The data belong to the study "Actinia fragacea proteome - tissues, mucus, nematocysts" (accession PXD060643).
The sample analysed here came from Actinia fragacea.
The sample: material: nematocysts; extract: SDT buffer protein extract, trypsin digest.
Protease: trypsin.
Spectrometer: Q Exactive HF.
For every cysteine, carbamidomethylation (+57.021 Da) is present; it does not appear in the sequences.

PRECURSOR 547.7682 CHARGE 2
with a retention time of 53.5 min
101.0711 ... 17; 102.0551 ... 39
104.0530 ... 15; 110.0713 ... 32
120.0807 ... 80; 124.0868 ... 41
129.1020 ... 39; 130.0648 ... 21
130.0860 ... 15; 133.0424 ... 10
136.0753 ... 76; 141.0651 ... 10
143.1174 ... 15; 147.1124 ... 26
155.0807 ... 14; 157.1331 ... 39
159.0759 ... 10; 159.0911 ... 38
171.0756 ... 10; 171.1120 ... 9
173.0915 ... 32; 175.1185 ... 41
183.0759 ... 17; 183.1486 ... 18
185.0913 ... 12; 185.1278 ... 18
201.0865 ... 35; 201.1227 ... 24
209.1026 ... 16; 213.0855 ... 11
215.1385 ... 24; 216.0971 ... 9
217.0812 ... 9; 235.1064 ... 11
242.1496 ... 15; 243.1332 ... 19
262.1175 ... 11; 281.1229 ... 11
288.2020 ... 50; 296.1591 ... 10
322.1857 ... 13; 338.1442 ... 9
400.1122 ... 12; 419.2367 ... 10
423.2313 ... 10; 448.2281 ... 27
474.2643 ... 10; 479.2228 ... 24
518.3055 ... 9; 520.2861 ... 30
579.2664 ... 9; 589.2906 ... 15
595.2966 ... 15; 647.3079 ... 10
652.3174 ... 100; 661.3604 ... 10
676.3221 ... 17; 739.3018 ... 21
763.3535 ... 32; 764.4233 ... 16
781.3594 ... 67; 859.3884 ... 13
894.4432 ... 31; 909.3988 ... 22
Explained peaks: 102.0551 is a1, 120.0807 is imm(F), 159.0911 is imm(W), 173.0915 is a2, 175.1185 is y1, 183.0759 is b2-H2O, 201.0865 is b2, 296.1591 is b3-H2O, 448.2281 is y3, 595.2966 is y4, 652.3174 is y5, 763.3535 is y6-H2O, 781.3594 is y6, 894.4432 is y7
Ranked matches:
  EALEGFSWR, probability 99%
Formula: C50H71N13O15
Calculated mass: 1093.5193 Da
Intensity explained: 38%
Residues the ladder does not order: E1-A2, S7-W8